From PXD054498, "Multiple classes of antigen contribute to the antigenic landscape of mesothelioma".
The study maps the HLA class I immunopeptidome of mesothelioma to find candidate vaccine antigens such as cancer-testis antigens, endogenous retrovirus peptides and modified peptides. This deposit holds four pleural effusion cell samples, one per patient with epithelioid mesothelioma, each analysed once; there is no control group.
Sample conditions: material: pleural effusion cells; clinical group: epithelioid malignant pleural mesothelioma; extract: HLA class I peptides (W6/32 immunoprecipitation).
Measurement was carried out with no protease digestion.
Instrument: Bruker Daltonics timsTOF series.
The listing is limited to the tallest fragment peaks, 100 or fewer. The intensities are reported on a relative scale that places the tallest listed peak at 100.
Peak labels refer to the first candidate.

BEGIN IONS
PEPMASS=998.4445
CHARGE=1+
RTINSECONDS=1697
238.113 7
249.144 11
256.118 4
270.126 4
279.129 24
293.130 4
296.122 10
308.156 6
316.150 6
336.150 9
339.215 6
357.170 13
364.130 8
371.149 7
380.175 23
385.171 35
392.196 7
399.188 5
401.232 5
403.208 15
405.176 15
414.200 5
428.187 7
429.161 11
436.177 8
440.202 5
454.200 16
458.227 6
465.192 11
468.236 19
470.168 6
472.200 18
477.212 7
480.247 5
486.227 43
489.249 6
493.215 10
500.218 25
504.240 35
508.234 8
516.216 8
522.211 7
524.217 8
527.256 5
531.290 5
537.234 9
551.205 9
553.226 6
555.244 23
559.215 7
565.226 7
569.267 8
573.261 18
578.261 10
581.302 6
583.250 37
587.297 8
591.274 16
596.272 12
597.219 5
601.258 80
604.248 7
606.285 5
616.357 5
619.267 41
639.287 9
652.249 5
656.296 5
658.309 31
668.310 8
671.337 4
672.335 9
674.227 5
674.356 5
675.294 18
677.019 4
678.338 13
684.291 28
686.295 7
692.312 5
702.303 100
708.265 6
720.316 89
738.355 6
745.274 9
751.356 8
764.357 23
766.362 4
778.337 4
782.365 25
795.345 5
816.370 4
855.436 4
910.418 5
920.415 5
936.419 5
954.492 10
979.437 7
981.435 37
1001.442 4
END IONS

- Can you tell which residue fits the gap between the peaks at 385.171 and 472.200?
  The spacing of 87.029 matches serine (S), whose residue mass is 87.032.

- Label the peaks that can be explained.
  279.129: y2+ | 380.175: y3+ | 527.256: y4+ | 782.365: y7+ | 385.171: b4+ | 472.200: b5+ | 619.267: b6+ | 720.316: b7+ | 596.272: y5-H2O+ | 764.357: y7-H2O+ | 454.200: b5-H2O+ | 601.258: b6-H2O+ | 702.303: b7-H2O+ | 357.170: a4+ | 591.274: a6+ | 692.312: a7+ | 981.435: parent-NH3+ | 336.150: int SFT | 504.240: int PASFT

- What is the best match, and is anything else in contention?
  DTPASFTPY
Confidence in the match: 0.99

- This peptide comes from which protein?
  Lysine-specific demethylase 3B (KDM3B, Q7LBC6), residues 377 to 385.

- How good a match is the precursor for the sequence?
  Calc. m/z 998.4466, error -2.1 ppm.

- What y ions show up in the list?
  y2, y3, y4 and y7.